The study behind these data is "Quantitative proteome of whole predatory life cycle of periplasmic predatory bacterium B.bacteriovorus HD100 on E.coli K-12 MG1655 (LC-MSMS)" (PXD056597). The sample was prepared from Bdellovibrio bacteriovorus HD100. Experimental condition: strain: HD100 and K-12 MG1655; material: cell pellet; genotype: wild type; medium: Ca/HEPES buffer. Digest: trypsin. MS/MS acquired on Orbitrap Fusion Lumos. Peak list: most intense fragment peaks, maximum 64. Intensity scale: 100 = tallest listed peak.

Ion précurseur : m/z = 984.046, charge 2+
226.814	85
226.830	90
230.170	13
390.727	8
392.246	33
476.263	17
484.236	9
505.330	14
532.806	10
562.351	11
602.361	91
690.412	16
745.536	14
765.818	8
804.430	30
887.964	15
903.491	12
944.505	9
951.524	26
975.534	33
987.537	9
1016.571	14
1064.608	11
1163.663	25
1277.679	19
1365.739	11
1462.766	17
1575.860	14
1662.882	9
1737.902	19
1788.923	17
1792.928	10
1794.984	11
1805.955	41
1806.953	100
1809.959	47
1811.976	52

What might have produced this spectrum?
{"(tmtpro)-SLGQNFLVSDTVINR": 0.99}

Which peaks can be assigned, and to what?
602.361 (y5), 804.430 (y7), 903.491 (y8), 1016.571 (y9), 1277.679 (y11), 1462.766 (y13), 1575.860 (y14), 392.246 (b1), 505.330 (b2), 562.351 (b3), 690.412 (b4), 951.524 (b6), 1064.608 (b7), 1163.663 (b8), 1365.739 (b10), 975.534 (p-NH3++)

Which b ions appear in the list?
b1, b2, b3, b4, b6, b7, b8 and b10.

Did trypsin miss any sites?
Zero missed sites.

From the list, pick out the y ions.
y5, y7, y8, y9, y11, y13 and y14.